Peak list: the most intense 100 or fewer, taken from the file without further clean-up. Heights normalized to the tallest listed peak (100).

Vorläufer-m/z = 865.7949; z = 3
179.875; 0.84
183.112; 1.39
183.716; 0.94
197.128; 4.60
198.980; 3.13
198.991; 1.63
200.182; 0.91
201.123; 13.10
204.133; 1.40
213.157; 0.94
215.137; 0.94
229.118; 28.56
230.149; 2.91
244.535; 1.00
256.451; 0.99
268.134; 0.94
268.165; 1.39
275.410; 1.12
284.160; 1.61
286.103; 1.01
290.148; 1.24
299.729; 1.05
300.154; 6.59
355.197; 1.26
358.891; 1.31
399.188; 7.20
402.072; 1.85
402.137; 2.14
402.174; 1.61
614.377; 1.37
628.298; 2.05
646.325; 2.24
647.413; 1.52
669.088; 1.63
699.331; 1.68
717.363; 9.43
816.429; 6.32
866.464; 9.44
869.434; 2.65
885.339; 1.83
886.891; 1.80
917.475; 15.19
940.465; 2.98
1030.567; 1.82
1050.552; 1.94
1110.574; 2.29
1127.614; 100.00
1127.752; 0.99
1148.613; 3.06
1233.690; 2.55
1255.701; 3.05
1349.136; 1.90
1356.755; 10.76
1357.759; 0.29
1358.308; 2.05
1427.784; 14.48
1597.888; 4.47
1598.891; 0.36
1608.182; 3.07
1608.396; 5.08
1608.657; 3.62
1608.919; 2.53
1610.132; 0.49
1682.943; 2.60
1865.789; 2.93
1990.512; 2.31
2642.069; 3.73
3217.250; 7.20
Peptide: VEAPVSDTQAGLATKPLTVASQQQR 0.99
Modified residues: none; Molecular formula: C110H187N33O39; Calculated mass: 2594.3664 Da; From protein: Spectrin alpha chain (A0A5K4F8H0); Location: 1025-1049; Neutral mass: 2594.363 Da
Assigned peaks: 1127.61 y10; 229.12 b2; 917.48 y8; 1427.78 y13; 201.12 a2; 1356.76 y12; 717.36 y6; 399.19 internal-PVSD; 300.15 b3; 816.43 y7; 197.13 internal-PV; 1597.89 y15; 1148.61 y22++; 1255.70 y11; 230.15 internal-TK; 646.33 y5; 1050.55 y20++; 1030.57 y9; 284.16 internal-PVS; 268.17 internal-APV; 355.20 internal-APVS; 215.14 internal-LT; 1598.89 y15 13C; 1357.76 y12 13C

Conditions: Derived from Schistosoma mansoni. The sample: material: esophageal fragment of adult worm; time: adult, 45 days after mouse infection. Digestion of the proteins employed trypsin. The peptides were measured on Q Exactive HF.